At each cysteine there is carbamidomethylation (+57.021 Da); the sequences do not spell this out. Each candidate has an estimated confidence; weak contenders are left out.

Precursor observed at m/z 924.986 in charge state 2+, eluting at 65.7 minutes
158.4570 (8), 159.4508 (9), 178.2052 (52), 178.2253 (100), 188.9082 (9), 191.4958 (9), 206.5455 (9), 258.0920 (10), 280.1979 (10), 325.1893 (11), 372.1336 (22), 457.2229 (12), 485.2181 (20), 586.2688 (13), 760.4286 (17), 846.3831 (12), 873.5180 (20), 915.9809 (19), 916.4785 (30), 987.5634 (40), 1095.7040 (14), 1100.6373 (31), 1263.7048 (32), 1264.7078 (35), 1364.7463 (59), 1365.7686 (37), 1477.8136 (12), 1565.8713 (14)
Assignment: CPNLTYLNLSGNK[+114.0429]IK
ID confidence: 0.95
PTMs: a diglycine remnant of ubiquitin on K13 | Theoretical neutral mass: 1847.9564 Da | Cleavages seen: 8 of 14 | From protein: Acidic leucine-rich nuclear phosphoprotein 32 family member E (ANP32E, Q9BTT0) | Species: Homo sapiens | Precursor neutral mass: 1847.957 Da | Order not fixed by the main ion series: C1-P2, S10-K15
Peak identities:
258.0920	b2+
325.1893	internal PNL
372.1336	b3+
457.2229	a4+
485.2181	b4+
586.2688	b5+
760.4286	y6+
873.5180	y7+
915.9809	prec-H2O++
916.4785	prec-NH3++
987.5634	y8+
1100.6373	y9+
1263.7048	y10+
1264.7078	y10+ isotope
1364.7463	y11+
1477.8136	y12+

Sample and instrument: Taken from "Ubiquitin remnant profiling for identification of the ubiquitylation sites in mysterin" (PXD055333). The analysed material came from Homo sapiens. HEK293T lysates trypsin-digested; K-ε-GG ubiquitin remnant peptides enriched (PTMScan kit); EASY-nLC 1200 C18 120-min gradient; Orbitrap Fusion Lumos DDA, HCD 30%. Conditions of this sample: strain: HEK293T; material: cells; genotype: mysterin wild type overexpression; extract: K-ε-GG ubiquitin remnant peptide enrichment. Protein digestion was performed with trypsin. Data were collected with HCD fragmentation on Orbitrap Fusion Lumos.